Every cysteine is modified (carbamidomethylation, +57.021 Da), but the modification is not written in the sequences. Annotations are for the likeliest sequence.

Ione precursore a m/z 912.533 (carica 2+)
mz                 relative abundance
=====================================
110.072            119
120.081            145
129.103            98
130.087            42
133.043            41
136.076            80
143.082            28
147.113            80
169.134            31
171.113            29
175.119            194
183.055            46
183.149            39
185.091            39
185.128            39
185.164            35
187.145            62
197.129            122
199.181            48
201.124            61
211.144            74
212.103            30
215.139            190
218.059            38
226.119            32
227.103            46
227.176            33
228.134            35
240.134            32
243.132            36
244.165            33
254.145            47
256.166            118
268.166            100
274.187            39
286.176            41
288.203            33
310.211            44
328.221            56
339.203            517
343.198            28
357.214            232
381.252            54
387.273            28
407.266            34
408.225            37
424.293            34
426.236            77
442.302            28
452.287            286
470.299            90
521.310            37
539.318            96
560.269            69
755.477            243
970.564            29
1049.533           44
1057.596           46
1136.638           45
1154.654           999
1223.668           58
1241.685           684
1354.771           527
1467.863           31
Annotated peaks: 1154.65 -> y11 | 1241.69 -> y12 | 1354.77 -> y13 | 339.20 -> b4-H2O | 452.29 -> b5-H2O | 755.48 -> y7 | 357.21 -> b4 | 175.12 -> y1 | 215.14 -> IT internal | 197.13 -> IT-H2O internal | 256.17 -> b3 | 268.17 -> AIT-H2O internal | 470.30 -> b5 | 187.15 -> IT-CO internal | 201.12 -> LS internal | 1223.67 -> b13 | 328.22 -> ITI internal | 199.18 -> IL-CO internal | 1057.60 -> y10 | 1136.64 -> y11-H2O | 310.21 -> ITI-H2O internal | 286.18 -> AIT internal | 185.13 -> AI internal | 185.09 -> SP internal | 274.19 -> y2 | 227.18 -> IL internal | 226.12 -> QP internal | 1467.86 -> y14 | 970.56 -> y9 | 387.27 -> y3 | 143.08 -> b2 | 442.30 -> a5
Putative peptide: AAITILSPSSQPGTLIVR
Probability: 0.99
Close rivals: none
Mods: none | Theoretical neutral mass: 1823.0516 Da | Bonds covered: 13 of 17 | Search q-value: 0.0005 | Measured neutral mass: 1823.051 Da

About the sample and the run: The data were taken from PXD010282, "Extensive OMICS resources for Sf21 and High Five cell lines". The study covers Spodoptera frugiperda and Trichoplusia ni. Protease used: trypsin. Fragments with a clear isotope pattern were recalculated as singly charged ions.